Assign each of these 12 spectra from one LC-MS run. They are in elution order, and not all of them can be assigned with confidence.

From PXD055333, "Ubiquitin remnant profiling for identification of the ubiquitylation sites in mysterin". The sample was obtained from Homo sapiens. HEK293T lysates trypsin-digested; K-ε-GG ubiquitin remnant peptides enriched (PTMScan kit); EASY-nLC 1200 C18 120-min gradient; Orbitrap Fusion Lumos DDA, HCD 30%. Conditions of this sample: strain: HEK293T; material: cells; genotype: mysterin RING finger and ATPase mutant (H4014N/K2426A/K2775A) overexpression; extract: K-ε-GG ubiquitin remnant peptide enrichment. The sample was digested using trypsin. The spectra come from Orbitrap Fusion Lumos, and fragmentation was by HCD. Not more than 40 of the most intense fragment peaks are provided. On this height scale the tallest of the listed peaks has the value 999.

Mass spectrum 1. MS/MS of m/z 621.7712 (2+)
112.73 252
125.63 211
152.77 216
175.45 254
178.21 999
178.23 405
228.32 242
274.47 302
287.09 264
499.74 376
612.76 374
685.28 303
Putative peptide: EDAK[+114.0429]EDHER
Confidence: likely, 65%
Labelled peaks: 499.74 y7++, 612.76 prec-H2O++, 685.28 y5

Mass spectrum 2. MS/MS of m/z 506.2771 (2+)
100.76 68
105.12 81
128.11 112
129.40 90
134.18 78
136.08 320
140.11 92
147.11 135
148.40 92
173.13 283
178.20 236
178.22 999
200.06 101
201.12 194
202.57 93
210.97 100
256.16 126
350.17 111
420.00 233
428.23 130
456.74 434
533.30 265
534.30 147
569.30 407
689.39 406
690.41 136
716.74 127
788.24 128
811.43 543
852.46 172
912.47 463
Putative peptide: unassigned

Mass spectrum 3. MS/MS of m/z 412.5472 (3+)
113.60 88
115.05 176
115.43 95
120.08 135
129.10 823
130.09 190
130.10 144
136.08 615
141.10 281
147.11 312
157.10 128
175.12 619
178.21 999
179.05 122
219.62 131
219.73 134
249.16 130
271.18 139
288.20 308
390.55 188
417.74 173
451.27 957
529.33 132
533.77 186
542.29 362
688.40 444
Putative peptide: none found

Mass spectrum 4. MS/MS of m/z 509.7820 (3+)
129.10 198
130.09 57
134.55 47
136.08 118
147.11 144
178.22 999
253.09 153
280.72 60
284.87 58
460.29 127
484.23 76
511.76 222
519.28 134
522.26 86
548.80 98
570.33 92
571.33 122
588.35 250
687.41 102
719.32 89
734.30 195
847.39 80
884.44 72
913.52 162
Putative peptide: no confident match

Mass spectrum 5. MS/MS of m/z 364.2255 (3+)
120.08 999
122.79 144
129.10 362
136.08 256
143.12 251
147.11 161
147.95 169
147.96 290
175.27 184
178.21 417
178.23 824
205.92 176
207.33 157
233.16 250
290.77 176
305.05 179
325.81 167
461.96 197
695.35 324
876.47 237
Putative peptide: unknown

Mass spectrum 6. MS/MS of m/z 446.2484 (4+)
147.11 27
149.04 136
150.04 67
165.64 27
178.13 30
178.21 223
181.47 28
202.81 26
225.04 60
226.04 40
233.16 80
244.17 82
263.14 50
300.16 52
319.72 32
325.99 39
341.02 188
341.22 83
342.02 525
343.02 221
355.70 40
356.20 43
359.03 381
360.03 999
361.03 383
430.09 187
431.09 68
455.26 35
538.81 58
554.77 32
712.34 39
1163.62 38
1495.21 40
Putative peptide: HK[+114.0429]PDFISLFKNPPK
Confidence: unlikely, 30%
Could also be: HKPDFISLFK[+114.0429]NPPK [unlikely, 20%]
The fragments leave the site open.
Labelled peaks for the leading candidate: 341.22 y3, 244.17 y2, 455.26 y4, 147.11 y1

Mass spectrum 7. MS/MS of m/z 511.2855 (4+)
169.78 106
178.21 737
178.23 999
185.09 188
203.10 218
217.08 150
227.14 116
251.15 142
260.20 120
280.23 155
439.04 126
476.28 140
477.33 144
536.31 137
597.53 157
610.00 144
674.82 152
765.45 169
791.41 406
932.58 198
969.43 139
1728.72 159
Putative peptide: none found

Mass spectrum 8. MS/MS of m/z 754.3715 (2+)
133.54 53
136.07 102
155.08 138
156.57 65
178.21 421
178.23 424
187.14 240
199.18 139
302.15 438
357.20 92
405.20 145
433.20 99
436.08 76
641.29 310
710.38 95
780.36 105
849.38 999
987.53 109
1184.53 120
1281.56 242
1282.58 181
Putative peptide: unidentified

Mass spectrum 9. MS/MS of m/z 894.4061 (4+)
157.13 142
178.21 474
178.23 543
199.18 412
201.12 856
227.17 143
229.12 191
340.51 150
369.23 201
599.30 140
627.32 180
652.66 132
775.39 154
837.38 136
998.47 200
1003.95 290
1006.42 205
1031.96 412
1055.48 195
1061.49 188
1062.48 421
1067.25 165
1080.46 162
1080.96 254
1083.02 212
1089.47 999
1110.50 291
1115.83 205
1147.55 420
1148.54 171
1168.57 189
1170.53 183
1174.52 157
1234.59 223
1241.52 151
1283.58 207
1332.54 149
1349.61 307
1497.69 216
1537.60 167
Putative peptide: no reliable match

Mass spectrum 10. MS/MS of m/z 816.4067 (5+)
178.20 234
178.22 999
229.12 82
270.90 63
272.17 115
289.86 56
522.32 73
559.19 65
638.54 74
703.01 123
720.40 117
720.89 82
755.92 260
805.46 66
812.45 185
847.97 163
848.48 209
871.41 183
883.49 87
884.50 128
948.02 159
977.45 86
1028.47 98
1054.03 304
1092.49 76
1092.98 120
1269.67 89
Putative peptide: unassigned

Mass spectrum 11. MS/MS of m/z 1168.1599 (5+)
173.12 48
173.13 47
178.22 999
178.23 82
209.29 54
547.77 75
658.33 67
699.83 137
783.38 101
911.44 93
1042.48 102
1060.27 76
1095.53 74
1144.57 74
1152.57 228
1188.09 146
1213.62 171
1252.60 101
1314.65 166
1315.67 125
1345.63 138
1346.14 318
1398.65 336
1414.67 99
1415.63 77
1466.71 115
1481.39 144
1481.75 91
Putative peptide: none found

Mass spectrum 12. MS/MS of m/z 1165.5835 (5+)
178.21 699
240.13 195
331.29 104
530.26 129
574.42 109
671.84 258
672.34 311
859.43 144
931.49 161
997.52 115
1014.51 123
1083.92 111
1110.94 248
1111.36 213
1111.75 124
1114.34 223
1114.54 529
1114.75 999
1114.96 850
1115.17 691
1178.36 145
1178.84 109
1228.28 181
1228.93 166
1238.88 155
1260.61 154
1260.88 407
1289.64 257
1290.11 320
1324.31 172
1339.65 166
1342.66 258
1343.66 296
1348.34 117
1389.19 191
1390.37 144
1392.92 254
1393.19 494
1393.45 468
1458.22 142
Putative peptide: unassigned